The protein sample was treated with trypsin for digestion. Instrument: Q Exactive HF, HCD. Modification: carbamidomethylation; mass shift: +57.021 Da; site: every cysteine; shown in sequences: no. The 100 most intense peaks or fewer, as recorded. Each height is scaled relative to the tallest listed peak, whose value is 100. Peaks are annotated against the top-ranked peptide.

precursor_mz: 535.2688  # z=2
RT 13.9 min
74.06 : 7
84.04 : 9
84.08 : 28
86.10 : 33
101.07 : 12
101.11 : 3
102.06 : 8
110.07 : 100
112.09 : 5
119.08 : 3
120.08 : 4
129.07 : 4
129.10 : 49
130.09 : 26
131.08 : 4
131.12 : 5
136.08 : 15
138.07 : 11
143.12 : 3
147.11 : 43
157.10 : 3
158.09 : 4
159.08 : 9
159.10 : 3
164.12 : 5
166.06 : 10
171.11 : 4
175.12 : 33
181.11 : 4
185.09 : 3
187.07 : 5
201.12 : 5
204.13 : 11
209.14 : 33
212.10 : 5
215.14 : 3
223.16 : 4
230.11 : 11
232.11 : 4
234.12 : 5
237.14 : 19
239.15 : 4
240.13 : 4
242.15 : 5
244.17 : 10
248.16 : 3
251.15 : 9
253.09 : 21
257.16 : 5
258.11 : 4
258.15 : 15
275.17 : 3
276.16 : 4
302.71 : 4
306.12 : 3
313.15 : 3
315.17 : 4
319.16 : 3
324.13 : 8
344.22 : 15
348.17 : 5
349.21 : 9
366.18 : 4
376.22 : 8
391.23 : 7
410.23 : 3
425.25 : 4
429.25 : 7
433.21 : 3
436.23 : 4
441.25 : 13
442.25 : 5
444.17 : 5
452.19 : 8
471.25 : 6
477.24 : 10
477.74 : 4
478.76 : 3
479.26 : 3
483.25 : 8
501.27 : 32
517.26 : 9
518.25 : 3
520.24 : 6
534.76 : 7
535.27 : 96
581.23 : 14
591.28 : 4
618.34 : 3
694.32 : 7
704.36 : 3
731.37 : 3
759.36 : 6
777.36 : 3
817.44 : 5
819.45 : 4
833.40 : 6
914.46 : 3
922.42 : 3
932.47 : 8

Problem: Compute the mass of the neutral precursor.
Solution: A neutral mass of 1068.523 Da follows from (m/z − 1.00728) × 2.

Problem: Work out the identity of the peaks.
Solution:
ion	m/z
y1 +K	147.11
y2 +Q	275.17
y3 +T	376.22
y5 +EL	618.34
y7 +AQ	817.44
y8 +D	932.47
b2 +HD	253.09
b3 +A	324.13
b4 +Q	452.19
b5 +E	581.23
b6 +L	694.32
y1-H2O	129.10
y1-NH3	130.09
y2-H2O	257.16
y2-NH3	258.15
y8-H2O	914.46
b3-H2O	306.12
b7-H2O	777.36
internal-DAQE	444.17
Imm-T	74.06
Imm-E-H2O	84.04
Imm-K-NH3	84.08
Imm-L/I	86.10
Imm-Q	101.07
Imm-K	101.11
Imm-E	102.06
Imm-H	110.07

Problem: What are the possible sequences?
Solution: HDAQELTQK (99%)

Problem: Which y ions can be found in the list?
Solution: y1, y2, y3, y5, y7 and y8.